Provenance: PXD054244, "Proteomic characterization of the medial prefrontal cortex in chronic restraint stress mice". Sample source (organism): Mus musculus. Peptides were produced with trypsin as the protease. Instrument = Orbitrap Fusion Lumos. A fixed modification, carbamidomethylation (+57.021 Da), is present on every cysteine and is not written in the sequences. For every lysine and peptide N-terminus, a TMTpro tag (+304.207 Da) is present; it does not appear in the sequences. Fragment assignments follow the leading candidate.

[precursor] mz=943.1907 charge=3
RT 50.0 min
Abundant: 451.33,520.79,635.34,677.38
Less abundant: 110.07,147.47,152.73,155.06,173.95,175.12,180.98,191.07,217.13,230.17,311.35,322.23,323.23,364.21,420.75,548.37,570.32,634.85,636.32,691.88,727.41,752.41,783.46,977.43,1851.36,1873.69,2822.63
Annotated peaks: 451.33 is y1 +K; 548.37 is y2 +P; 727.41 is b4; 364.21 is b4^2+; 420.75 is b5^2+ +L; 520.79 is b7^2+ +AE; 570.32 is b8^2+ +V; 634.85 is b9^2+ +E; 110.07 is immonium H
Top candidate: GHIDLAEVEMVIPAGPSMGAPK
Assignment confidence: good, 90%
Close rivals: none
Chemical formula: C113[13C]14H209N27[15N]4O36S2
Calculated monoisotopic mass: 2826.5269 Da
Precursor error: +8.3 ppm
Bond coverage: 7 of 21
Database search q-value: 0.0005
Observed mass: 2826.550 Da